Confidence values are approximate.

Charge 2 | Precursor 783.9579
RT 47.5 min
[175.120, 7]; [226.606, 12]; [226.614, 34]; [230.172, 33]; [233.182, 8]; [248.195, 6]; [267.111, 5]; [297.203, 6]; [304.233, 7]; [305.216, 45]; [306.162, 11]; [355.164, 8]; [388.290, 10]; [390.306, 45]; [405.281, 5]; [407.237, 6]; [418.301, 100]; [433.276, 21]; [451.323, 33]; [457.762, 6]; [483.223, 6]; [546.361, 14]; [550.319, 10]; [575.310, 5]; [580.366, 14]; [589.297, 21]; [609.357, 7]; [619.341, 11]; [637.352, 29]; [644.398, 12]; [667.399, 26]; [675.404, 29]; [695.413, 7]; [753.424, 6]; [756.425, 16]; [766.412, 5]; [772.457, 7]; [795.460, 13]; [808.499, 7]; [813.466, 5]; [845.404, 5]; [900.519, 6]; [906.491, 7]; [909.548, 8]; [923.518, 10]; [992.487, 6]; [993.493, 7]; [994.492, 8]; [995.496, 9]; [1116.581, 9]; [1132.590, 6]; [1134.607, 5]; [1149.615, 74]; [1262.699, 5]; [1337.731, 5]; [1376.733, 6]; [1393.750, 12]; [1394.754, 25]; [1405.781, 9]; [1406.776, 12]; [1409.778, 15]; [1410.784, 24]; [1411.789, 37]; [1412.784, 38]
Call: (tmtpro)-LPEQQSEK(tmtpro)
Chance of being right: 0.99
Mods: a TMTpro tag on the N-terminus and a TMTpro tag on K8
Monoisotopic mass: 1565.8910 Da
Precursor mass error: +6.5 ppm
Cleavages seen: 6 of 7
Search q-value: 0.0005
Organism: Mus musculus
Order taken from the database: P2-E3
Fragment matches: y1 +K(tmtpro) 451.32, y2 +E 580.37, y3 +S 667.40, y4 +Q 795.46, y5 +Q 923.52, y7 +PE 1149.62, y7++ 575.31, b1 +(tmtpro)-L 418.30, b3 +PE 644.40, b4 +Q 772.46, b5 +Q 900.52, y5-NH3 906.49, y7-NH3 1132.59, a1 390.31, internal-PEQ 355.16, internal-PEQQ 483.22, whole tag 305.22

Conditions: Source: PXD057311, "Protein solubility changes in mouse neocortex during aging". The sample was prepared from Mus musculus. Conditions of this sample: run type: fraction series; material: neocortex; fraction: basic pH fraction 64. The proteins were cleaved with trypsin. Measured on Orbitrap Exploris 480 (HCD).